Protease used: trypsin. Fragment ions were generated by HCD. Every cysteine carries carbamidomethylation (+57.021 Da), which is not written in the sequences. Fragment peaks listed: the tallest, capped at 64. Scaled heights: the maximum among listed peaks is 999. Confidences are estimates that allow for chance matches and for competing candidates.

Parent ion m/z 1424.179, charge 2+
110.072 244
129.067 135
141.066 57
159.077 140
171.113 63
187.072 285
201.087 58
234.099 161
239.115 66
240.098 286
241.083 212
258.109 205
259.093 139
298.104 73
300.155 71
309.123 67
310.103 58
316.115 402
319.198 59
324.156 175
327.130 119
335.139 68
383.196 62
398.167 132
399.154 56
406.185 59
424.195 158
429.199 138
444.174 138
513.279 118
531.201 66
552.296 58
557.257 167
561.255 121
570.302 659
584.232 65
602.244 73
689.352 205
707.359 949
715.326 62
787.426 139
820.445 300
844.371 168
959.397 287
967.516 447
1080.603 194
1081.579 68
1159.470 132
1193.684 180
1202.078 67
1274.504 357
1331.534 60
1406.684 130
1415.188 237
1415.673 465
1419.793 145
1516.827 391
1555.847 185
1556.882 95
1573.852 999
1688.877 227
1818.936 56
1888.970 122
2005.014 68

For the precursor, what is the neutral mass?
That works out to 2846.343 Da: (m/z − 1.00728) × 2.

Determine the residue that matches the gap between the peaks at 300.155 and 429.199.
Measured gap 129.044 versus residue mass 129.043: a match to glutamate (E).

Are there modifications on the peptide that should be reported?
None.

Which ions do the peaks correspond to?
319.198 y3 +TAK; 513.279 y5 +GH; 570.302 y6 +G; 707.359 y7 +H; 820.445 y8 +I; 967.516 y9 +F; 1080.603 y10 +L; 1193.684 y11 +L; 1419.793 y13 +PE; 1516.827 y14 +P; 1573.852 y15 +G; 787.426 y15++; 1688.877 y16 +D; 1888.970 y18 +AE; 171.113 b2 +IG; 300.155 b3 +E; 429.199 b4 +E; 557.257 b5 +Q; 715.326 b7 +SA; 844.371 b8 +E; 959.397 b9 +D; 1159.470 b11 +AE; 1274.504 b12 +D; 1331.534 b13 +G; 552.296 y6-H2O; 689.352 y7-H2O; 1555.847 y15-H2O; 1415.188 p-H2O++; 1415.673 p-NH3++; 141.066 internal SA-H2O; 159.077 internal SA; 187.072 internal GE; 201.087 internal AE; 239.115 internal HT; 240.098 internal EQ-H2O; 241.083 internal EE-H2O; 258.109 internal EQ; 259.093 internal EE; 298.104 internal GEE-H2O; 316.115 internal GEE; 324.156 internal PPE; 399.154 internal EDGP; 444.174 internal GEEQ; 110.072 imm H

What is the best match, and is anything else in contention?
IGEEQSAEDAEDGPPELLFIHGGHTAK
Posterior probability: 99%

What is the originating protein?
Histone-binding protein RBBP7 (RBBP7, Q16576), residues 349 to 375.

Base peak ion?
mz=1573.852; ion=y15; description=the last 15 residues (GPPELLFIHGGHTAK), charge 1+

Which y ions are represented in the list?
y3, y5, y6, y7, y8, y9, y10, y11, y13, y14, y15, y16 and y18.

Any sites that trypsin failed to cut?
The peptide contains none.